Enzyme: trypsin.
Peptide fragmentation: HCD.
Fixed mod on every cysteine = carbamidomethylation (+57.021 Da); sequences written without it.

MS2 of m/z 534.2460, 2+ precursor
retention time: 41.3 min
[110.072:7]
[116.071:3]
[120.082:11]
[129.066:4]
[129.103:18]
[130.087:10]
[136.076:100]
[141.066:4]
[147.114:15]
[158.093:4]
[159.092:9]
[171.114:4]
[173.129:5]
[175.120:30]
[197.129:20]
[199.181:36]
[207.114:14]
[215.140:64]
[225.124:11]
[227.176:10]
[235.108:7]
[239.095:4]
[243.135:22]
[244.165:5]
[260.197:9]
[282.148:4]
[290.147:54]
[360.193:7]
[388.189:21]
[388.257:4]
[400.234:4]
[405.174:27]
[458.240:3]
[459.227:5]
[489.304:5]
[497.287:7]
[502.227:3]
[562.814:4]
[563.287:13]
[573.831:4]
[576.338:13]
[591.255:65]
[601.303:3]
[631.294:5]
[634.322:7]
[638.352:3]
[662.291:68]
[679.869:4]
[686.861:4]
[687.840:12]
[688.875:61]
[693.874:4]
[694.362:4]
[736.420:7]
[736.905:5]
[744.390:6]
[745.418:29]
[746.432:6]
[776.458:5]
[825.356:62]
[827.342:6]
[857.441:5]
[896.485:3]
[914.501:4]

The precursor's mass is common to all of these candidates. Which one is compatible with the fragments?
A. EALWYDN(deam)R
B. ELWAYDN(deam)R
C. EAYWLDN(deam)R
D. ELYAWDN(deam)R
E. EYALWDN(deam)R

Candidate D, ELYAWDN(deam)R. The counts of b and y ions that match are 3 for A, 5 for B, 3 for C, 7 for D and 5 for E.

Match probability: 0.99
Annotated peaks: imm(Y) (136.08), y1-NH3+ (158.09), imm(W) (159.09), y1+ (175.12), int. YA-CO (207.11), a2+ (215.14), b2-H2O+ (225.12), int. YA (235.11), b2+ (243.14), y2+ (290.15), b3-H2O+ (388.19), y3+ (405.17), b4-H2O+ (459.23), y4+ (591.26), y5+ (662.29), y6+ (825.36)